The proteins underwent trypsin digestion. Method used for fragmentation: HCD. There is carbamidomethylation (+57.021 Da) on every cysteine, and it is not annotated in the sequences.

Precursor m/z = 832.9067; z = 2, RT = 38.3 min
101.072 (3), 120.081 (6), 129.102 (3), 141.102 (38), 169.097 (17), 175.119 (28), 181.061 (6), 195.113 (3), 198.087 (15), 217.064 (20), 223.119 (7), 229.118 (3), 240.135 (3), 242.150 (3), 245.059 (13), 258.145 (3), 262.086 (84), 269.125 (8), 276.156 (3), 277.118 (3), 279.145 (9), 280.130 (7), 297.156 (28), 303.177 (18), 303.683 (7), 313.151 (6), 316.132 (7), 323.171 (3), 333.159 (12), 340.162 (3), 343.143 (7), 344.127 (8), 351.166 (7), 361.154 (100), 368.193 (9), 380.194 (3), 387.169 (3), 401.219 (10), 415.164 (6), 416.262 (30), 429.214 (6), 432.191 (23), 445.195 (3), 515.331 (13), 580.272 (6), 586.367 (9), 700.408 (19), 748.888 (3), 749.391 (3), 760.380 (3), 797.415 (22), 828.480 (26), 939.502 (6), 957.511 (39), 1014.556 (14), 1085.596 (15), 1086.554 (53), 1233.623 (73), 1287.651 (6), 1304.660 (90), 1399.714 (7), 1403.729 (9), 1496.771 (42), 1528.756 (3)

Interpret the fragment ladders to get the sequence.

Precursor: m/z 832.9067; charge: 2+; neutral mass: 1663.799 Da.

Reading from the C-terminal end, the y series starts at water plus a proton (19.018):
y1 175.119: +156.101 = R
y2 303.177: +128.058 = Q
y3 416.262: +113.085 = L/I
y4 515.331: +99.069 = V
y5 586.367: +71.036 = A
y6 700.408: +114.041 = N
y8 957.511: +257.103 = possibly A + W, or C(+57.02) + P, or E + Q
y9 1086.554: +129.043 = E
y10 1233.623: +147.069 = F
y11 1304.660: +71.037 = A
y12 1403.729: +99.069 = V
Interval from the last y ion to the full peptide (MH+): 261.08 = possibly C(+57.02) + T, or M(+15.99) + N

b ions read from the N-terminal end; the starting point is a proton (1.007):
b2 262.086: +261.079 = possibly C(+57.02) + T, or M(+15.99) + N
b3 361.154: +99.068 = V
b4 432.191: +71.037 = A

Combined: [261.079]VAFE[257.103]NAVLQR. These steps give only the mass of each gap. Each L may be isoleucine.

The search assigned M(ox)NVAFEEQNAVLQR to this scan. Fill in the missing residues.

M(ox)N weighs 261.078, for the gap of 261.079.
EQ weighs 257.101, for the gap of 257.103.
Calculated mass 1663.799 Da; observed 1663.799 Da.

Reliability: confident
Annotation: imm(Q) 101.072, imm(F) 120.081, y1 175.119, b2-CH4SO 198.087, int LQ 242.150, b2-NH3 245.059, b2 262.086, int FE 277.118, b3-CH4SO 297.156, y2 303.177, a3 333.159, b3-H2O 343.143, b3-NH3 344.127, b3 361.154, b4-CH4SO 368.193, b4-NH3 415.164, y3 416.262, b4 432.191, y4 515.331, y5 586.367, y6 700.408, y8-H2O 939.502, y8 957.511, y9 1086.554, y10 1233.623, y11 1304.660, y12 1403.729
Probable co-eluting peptide: APPGGAEAGEPTTLLQR, 2+, precursor 832.93. Ions: b2 169.097, b4 323.171, b5 380.194, b7 580.272, y9 1014.556, y10 1085.596, y14 1399.714, y15 1496.771